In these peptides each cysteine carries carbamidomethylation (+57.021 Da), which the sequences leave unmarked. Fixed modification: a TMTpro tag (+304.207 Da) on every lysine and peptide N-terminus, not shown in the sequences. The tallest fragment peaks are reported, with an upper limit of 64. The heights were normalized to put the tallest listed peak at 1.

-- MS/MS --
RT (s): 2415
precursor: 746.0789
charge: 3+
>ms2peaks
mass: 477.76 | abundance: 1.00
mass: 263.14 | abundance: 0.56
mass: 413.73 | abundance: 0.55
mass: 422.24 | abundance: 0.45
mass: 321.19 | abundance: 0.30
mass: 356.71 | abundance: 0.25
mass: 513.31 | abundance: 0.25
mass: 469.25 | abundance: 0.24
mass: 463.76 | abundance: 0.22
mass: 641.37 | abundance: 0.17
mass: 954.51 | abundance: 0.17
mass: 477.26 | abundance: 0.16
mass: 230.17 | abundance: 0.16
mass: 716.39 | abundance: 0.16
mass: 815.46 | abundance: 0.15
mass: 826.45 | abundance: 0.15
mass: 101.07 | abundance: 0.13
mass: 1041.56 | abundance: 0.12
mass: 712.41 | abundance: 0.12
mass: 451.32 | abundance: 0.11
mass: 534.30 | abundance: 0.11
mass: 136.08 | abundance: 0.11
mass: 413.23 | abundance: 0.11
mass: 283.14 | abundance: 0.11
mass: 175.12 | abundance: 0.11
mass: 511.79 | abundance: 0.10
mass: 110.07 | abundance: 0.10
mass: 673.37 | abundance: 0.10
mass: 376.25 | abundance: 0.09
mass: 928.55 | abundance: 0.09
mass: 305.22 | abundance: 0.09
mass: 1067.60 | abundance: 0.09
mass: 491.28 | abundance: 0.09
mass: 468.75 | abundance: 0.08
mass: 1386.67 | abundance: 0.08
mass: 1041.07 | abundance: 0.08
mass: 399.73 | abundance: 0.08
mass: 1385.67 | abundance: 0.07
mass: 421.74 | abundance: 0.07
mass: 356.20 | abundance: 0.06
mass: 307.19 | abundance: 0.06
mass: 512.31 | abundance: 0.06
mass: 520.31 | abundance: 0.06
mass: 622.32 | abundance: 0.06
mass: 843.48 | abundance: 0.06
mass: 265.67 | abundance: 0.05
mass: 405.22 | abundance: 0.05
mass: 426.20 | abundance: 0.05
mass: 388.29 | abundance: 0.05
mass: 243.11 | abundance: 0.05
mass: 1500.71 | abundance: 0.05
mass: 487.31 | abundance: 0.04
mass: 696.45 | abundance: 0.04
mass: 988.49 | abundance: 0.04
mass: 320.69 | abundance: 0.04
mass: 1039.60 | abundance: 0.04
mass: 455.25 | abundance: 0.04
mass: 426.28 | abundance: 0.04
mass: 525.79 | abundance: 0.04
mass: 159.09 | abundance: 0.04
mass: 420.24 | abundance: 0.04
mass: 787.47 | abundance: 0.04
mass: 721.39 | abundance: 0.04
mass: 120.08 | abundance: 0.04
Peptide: KNPGGWWEGELQAR
Match probability: 90%
Elemental formula: C89[13C]14H156N24[15N]4O27
Error: +4.6 ppm
Share of listed intensity explained: 10%
Measured neutral mass: 2235.215 Da
Order taken from the database: K1-N2, P3-W6, W7-E8, G9-E10, L11-A13
Peak assignments: {"y1": 175.12, "y4": 487.31, "y6": 673.37, "y8": 988.49, "y12": 1385.67, "b2++": 426.28, "y3-H2O": 356.20, "Q immonium": 101.07, "W immonium": 159.09, "intact tag": 305.22, "y12 isotope": 1386.67}

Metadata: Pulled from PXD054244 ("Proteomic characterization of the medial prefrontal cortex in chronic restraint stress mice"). Species sampled: Mus musculus. Sample conditions: material: medial prefrontal cortex. The protease here was trypsin. Instrument used: Orbitrap Fusion Lumos.